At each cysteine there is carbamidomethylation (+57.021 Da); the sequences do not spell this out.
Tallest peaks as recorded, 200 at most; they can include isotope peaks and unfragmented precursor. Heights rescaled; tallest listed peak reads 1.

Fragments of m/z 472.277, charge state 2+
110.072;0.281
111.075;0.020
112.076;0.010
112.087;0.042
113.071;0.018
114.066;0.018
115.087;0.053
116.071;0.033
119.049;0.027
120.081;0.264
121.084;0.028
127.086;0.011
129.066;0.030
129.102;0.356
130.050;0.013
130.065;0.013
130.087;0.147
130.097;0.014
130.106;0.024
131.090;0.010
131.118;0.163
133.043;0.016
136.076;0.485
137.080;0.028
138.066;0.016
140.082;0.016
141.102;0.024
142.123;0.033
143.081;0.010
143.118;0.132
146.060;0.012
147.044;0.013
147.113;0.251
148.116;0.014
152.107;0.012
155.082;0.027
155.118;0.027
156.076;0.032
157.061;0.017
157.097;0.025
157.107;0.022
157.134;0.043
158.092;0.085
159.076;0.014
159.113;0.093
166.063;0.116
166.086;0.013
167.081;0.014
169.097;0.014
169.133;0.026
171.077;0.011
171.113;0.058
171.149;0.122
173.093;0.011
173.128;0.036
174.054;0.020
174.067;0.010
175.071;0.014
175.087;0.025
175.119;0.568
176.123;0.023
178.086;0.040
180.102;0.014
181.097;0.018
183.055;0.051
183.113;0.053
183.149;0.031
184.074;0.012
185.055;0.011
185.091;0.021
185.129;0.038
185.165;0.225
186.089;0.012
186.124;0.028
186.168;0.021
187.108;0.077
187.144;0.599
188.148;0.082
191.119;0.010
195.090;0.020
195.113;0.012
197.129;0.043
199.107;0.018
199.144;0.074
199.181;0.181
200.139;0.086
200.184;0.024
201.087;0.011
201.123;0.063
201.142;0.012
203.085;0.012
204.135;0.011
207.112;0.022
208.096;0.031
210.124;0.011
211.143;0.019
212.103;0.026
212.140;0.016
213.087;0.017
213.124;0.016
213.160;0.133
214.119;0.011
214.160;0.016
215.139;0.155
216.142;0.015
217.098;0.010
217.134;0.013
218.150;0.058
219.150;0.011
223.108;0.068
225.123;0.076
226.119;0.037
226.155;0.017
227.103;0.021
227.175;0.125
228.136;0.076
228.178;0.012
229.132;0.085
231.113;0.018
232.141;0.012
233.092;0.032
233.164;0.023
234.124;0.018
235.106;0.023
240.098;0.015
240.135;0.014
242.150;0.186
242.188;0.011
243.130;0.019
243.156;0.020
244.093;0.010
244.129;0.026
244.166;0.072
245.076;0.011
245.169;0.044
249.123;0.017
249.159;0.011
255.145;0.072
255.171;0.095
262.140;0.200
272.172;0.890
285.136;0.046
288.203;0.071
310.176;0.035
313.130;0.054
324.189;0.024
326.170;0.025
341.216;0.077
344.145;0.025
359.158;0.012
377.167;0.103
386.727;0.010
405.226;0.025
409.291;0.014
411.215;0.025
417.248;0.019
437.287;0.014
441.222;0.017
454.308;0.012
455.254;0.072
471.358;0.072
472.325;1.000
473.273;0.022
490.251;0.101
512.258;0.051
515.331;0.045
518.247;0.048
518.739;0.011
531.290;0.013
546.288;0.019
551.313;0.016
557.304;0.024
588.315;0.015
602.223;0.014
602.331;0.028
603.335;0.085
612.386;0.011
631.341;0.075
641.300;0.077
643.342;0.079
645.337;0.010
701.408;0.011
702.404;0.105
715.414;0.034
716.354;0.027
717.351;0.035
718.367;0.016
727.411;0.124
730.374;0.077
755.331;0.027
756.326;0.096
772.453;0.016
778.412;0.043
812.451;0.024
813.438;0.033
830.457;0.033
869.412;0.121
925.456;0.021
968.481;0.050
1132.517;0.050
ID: LQVIIDDK 99%
Modifications: none | Molecular formula: C42H74N10O14 | Share of listed intensity explained: 15% | Species: Spodoptera frugiperda | Peptide ends: one end was not made by the enzyme
Annotated peaks:
* 129.10 = y1-H2O
* 147.11 = y1
* 262.14 = y2
* 242.15 = b2
* 130.09 = y1-NH3
* 702.40 = y6
* 377.17 = y3
* 490.25 = y4
* 603.34 = y5
* 341.22 = b3
* 225.12 = b2-NH3
* 813.44 = y7-NH3
* 830.46 = y7
* 244.13 = y2-H2O
* 812.45 = y7-H2O
* 324.19 = b3-NH3
* 243.16 = b2+i
* 148.12 = y1+i
* 454.31 = b4
* 359.16 = y3-H2O
* 131.09 = y1-NH3+i

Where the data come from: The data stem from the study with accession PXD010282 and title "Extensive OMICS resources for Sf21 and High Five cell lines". The study covers Spodoptera frugiperda and Trichoplusia ni. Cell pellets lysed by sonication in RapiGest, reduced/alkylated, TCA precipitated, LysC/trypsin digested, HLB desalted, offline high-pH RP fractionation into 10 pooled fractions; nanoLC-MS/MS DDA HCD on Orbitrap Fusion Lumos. Conditions of this sample: strain: Sf21; material: cells; extract: tryptic peptides, high pH reversed-phase prefractionated; method: MaxQuant Andromeda peak list, HCD FTMS. The enzyme used for digestion was trypsin. Where isotope peaks gave a fragment's charge, it was converted to its singly charged m/z.